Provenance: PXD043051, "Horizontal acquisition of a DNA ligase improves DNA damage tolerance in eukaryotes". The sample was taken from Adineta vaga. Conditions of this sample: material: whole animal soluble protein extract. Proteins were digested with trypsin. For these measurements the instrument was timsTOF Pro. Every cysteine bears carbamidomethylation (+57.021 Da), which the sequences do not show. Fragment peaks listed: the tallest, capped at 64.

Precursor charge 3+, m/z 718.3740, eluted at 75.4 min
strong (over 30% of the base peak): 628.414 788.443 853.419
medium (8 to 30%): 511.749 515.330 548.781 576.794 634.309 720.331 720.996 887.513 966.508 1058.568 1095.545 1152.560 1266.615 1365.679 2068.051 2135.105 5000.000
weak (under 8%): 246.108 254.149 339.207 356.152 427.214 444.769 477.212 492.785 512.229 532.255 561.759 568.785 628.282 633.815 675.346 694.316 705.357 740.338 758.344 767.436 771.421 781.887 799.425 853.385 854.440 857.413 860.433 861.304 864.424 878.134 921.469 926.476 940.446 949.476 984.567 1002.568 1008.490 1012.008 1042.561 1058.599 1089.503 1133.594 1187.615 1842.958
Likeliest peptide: IYHPNIDLEGNVCLNILR
Match probability: 0.90
Also possible: nothing close
Elemental formula: C95H153N27O28S
Calculated monoisotopic mass: 2152.1099 Da
Cleavages seen: 8 of 17
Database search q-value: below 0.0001
Residues the ladder does not order: I1-D7, N15-R18
Explained peaks:
mz,ion
515.330,y4+
628.414,y5+ +L
788.443,y6+ +C
887.513,y7+ +V
1058.568,y9+ +GN
1187.615,y10+ +E
853.419,b7+
427.214,b7++
966.508,b8+ +L
1095.545,b9+ +E
1152.560,b10+ +G
576.794,b10++
1266.615,b11+ +N
633.815,b11++
1365.679,b12+ +V
771.421,y6-NH3+
1012.008,y17-NH3++
949.476,b8-NH3+